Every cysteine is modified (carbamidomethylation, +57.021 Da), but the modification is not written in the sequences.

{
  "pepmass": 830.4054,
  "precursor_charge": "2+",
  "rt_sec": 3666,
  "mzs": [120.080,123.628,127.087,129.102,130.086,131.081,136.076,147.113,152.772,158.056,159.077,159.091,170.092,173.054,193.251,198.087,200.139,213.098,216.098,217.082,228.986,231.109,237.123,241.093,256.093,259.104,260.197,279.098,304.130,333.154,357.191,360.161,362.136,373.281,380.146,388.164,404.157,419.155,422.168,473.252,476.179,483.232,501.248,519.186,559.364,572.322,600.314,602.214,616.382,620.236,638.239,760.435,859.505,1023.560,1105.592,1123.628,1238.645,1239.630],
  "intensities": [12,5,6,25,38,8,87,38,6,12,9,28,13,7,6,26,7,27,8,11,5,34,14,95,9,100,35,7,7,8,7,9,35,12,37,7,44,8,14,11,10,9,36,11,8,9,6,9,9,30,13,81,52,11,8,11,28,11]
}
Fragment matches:
147.113,y1
260.197,y2
373.281,y3
559.364,y4
616.382,y5
760.435,y7
859.505,y8
1238.645,y11
158.056,b2
259.104,b3
422.168,b4
638.239,b6
129.102,y1-H2O
130.086,y1-NH3
241.093,b3-H2O
404.157,b4-H2O
519.186,b5-H2O
620.236,b6-H2O
231.109,a3
131.081,internal-GT-CO
159.077,internal-GT
217.082,internal-DT
279.098,internal-YD
357.191,internal-GWL
362.136,internal-TYD-H2O
380.146,internal-TYD
388.164,internal-GSGW
136.076,immonium Y
159.091,immonium W
Interpretation: [Carbamyl]-GGTYDTYVGSGWLIK (confidence 0.99)
Mods: carbamylation on the N-terminus; Calculated mass: 1658.7940 Da; Cleavages seen: 11 of 14; From protein: Peptidyl-prolyl cis-trans isomerase FKBP10 (FKBP10, Q96AY3); Location: 198-212; Species: Homo sapiens; Observed mass: 1658.796 Da; Order not fixed by the main ion series: G1-G2, D5-T6, G9-S10

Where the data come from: Taxon: Homo sapiens. Sample details: material: lung tissue; clinical group: lung squamous cell carcinoma tumor; method: label-free LC-MS/MS, Q Exactive, basic reversed-phase fractionation; fraction: bRPLC fraction 03. The protein sample was treated with trypsin for digestion. Dissociation method: HCD.